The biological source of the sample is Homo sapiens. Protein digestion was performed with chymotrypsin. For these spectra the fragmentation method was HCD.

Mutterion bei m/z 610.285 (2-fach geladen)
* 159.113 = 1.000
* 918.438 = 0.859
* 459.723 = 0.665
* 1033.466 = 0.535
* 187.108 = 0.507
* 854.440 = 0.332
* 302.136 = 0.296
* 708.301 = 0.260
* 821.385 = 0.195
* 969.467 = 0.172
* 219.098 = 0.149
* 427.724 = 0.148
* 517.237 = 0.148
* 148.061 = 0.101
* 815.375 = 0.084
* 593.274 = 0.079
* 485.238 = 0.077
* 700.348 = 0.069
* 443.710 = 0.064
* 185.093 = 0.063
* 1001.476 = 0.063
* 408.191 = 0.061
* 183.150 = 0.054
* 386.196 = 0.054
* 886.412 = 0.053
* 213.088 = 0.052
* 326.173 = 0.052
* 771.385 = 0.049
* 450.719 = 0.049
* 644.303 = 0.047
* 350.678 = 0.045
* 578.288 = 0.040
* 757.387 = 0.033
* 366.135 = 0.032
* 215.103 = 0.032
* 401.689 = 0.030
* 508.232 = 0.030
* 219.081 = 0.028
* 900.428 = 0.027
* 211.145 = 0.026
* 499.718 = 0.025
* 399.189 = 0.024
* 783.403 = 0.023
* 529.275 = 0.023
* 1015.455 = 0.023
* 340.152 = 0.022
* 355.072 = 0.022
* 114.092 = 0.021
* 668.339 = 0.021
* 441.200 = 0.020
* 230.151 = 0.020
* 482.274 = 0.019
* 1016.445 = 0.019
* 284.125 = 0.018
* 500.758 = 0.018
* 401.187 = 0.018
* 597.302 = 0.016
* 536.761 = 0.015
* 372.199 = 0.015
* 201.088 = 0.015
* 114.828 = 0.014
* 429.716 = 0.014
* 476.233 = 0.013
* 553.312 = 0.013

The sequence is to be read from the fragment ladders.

Given a precursor m/z of 610.285 and a charge of 2+, the neutral mass equals 1218.555 Da.

The y ladder begins at 19.018 (water plus a proton) and is read from the C-terminus:
y1 148.061: +129.043 = E
y2 219.098: +71.037 = A
y3 366.135: +147.037 = M(+15.99)
y5 593.274: +227.139 = a gap, perhaps A + R, or L/I + N, or Q + V
y6 708.301: +115.027 = D
y7 821.385: +113.084 = L/I
y8 918.438: +97.053 = P
y9 1033.466: +115.028 = D
Spacing between the final y ion and MH+: 186.10 = a gap, perhaps W, or S + V

The b series is read from the N-terminus and starts from a proton (1.007):
b2 187.108: +186.101 = a gap, perhaps S + V
b3 302.136: +115.028 = D
b4 399.189: +97.053 = P
b 783.403: +384.214 = a stretch that the mass alone does not identify
b 854.440: +71.037 = A
b 1001.476: +147.036 = M(+15.99)
The whole peptide (MH+ - H2O) lies 200.08 above the last b ion, matching a gap, perhaps A + E

Across the two ladders, b 783.403 to the complement of y 593.274: 156.11 = R

These singly charged ions give only part of the sequence: <gap 186.101>DPLDRAM(ox)AE. Any L could be I.

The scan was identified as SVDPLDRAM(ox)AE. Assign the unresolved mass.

The gap of 186.101 is SV, calculated 186.100.
The peptide's calculated mass is 1218.555 Da.

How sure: 99%
Assignments:
159.113,a2
918.438,y8
459.723,y8++
1033.466,y9
187.108,b2
854.440,b8
302.136,b3
708.301,y6
821.385,y7
969.467,y9-CH4SO
219.098,y2
427.724,b8++
517.237,y9++
148.061,y1
593.274,y5
485.238,y9-CH4SO++
700.348,internal PLDRAM(ox)
185.093,internal DP-CO
1001.476,b9
183.150,internal PL-CO
213.088,internal DP
326.173,internal DPL
450.719,y8-H2O++
644.303,y6-CH4SO
578.288,parent-CH4SO++
757.387,y7-CH4SO
366.135,y3
215.103,internal VD
508.232,y9-H2O++
219.081,internal AM(ox)
900.428,y8-H2O
211.145,internal PL
399.189,b4
783.403,b7
529.275,y5-CH4SO
1015.455,y9-H2O
441.200,internal DPLD
482.274,internal PLDR
1016.445,y9-NH3
284.125,b3-H2O
536.761,b10++
201.088,y2-H2O
553.312,internal PLDRA